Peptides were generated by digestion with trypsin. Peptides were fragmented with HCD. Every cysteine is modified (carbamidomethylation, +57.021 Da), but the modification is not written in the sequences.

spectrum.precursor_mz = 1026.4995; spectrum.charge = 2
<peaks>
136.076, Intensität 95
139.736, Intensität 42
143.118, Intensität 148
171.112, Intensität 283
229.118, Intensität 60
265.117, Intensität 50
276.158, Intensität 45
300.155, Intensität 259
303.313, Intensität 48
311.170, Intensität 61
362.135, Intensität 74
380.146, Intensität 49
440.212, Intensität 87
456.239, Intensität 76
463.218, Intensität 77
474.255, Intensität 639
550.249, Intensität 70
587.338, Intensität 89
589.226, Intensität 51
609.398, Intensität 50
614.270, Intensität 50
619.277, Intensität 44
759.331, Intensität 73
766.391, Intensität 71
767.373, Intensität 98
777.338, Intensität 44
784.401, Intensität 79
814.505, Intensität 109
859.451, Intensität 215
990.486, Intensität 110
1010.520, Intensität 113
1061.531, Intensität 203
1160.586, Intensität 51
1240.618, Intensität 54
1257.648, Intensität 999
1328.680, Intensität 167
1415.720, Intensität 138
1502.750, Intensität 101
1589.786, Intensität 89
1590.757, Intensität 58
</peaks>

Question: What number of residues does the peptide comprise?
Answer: 20 residues.

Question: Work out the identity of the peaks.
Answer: 276.158 = y2, 474.255 = y4, 587.338 = y5, 859.451 = y8, 990.486 = y9, 1061.531 = y10, 1160.586 = y11, 1257.648 = y12, 1328.680 = y13, 1415.720 = y14, 1502.750 = y15, 1589.786 = y16, 171.112 = b2, 300.155 = b3, 463.218 = b4, 550.249 = b5, 456.239 = y4-H2O, 1240.618 = y12-NH3, 619.277 = b6-H2O, 777.338 = b8-H2O, 143.118 = a2, 229.118 = int VE, 362.135 = int EYS-H2O, 380.146 = int EYS, 136.076 = imm Y

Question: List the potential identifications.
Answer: AVEYSSSAPVAMGNTLPTEK (confidence 99%)